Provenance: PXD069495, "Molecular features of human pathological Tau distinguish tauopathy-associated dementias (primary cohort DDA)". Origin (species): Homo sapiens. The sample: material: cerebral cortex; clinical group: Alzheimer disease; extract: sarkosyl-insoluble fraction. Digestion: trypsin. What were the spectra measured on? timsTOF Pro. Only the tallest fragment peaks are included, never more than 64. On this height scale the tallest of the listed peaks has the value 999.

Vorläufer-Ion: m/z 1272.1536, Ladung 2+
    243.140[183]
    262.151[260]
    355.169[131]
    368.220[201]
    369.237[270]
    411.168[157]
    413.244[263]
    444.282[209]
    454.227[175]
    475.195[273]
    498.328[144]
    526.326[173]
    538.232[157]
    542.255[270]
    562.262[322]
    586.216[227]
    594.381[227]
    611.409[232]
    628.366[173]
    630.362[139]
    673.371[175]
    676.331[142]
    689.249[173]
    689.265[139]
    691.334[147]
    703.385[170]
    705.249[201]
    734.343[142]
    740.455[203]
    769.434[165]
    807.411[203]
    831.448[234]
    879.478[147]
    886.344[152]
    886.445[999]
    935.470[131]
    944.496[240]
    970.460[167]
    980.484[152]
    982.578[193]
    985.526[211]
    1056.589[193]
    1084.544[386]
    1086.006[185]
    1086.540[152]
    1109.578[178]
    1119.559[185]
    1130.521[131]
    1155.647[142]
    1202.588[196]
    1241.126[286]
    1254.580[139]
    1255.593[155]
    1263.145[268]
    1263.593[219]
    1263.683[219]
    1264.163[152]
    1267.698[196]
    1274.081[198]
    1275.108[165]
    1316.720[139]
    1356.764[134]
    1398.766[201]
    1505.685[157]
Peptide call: GEILLLEC[Propionamide]FAEGLPTPQVDWNK
Chance of being right: 0.60
Other candidates: none close
Assignments: 413.24 [b4], 498.33 [a5], 526.33 [b5], 562.26 [y4], 886.45 [y7], 970.46 [y8-17], 1084.54 [y9], 1263.15 [prec-18(2+)]